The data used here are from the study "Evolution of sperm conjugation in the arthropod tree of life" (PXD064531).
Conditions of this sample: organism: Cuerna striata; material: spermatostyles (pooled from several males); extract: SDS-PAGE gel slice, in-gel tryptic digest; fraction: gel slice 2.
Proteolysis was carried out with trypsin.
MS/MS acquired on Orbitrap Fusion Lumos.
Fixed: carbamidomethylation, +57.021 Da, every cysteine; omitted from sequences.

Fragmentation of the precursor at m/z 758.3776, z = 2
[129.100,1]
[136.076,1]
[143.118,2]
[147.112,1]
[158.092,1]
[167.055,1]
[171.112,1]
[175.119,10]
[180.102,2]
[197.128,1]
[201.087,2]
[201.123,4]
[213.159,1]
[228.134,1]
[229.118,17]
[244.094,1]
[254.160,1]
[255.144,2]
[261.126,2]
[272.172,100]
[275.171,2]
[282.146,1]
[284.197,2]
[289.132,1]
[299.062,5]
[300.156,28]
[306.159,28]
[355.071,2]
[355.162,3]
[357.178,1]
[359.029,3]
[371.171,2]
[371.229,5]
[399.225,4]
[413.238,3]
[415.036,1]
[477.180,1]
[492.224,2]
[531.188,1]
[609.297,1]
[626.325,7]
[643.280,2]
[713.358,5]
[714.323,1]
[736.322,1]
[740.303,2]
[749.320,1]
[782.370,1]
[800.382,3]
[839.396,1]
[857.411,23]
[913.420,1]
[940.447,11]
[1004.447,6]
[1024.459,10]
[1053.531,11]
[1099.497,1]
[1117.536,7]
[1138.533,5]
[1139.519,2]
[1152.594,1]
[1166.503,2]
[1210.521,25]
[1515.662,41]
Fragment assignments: 175.119 (y(1)+) | 272.172 (y(2)+) | 626.325 (y(6)+) | 713.358 (y(7)+) | 800.382 (y(8)+) | 857.411 (y(9)+) | 1004.447 (y(10)+) | 1117.536 (y(11)+) | 229.118 (b(2)+) | 300.156 (b(3)+) | 399.225 (b(4)+) | 158.092 (y(1)-NH3+) | 254.160 (y(2)-H2O+) | 255.144 (y(2)-NH3+) | 609.297 (y(6)-NH3+) | 839.396 (y(9)-H2O+) | 940.447 (y(10)-CH4SO+) | 1053.531 (y(11)-CH4SO+) | 1152.594 (y(12)-CH4SO+) | 282.146 (b(3)-H2O+) | 201.123 (a(2)+) | 371.229 (a(4)+) | 143.118 (AV-CO internal) | 171.112 (AV internal) | 201.087 (EA internal) | 213.159 (VL internal) | 261.126 (LM[Oxidation] internal) | 284.197 (AVL internal) | 355.162 (PAAD internal) | 413.238 (EAVL internal)
Possible sequences:
1) VEAVLM[Oxidation]GSSPAADPR	almost certain
PTMs: oxidation on M6
Formula: C63H106N18O23S
Matched intensity: 63%
Bonds covered: 10 of 14
Source protein: Adenylate kinase 8 (g.17933, A0A1B6FAH0)
Neutral mass: 1514.741 Da